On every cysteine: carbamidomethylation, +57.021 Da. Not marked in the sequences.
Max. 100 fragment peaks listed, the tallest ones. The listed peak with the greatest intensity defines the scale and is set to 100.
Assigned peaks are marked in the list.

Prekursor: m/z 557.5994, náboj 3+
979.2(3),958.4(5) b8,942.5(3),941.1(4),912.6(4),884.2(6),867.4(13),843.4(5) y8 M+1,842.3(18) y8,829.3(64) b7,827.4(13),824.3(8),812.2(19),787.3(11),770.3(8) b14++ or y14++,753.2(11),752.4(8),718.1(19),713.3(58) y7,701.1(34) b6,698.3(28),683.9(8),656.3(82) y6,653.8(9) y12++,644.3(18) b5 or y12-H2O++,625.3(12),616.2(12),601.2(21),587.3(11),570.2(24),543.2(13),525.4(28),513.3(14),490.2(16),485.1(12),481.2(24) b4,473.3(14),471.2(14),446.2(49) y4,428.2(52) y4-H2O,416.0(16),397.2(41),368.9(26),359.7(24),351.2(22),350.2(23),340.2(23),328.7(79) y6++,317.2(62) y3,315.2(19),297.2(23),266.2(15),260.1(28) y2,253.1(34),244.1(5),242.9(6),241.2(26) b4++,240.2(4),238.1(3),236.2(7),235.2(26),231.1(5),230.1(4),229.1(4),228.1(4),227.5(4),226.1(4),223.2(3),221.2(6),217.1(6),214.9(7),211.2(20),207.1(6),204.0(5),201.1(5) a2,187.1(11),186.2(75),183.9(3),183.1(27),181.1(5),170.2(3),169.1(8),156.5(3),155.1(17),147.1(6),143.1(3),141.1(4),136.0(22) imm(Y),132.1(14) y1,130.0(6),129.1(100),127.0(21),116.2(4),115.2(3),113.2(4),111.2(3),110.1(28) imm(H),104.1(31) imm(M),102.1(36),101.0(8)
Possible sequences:
1. MPHDYGQEGPLEGKI - 0.99
Modifications: none
Molecular formula: C73H111N19O24S
Calculated monoisotopic mass: 1669.7770 Da
Precursor mass error: -0.4 ppm
Explained intensity: 40%
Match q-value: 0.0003

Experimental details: The protease used was trypsin. Measurements were performed with Orbitrap Fusion Lumos as the instrument. Low-resolution MS/MS; allow 0.5 m/z on fragment masses.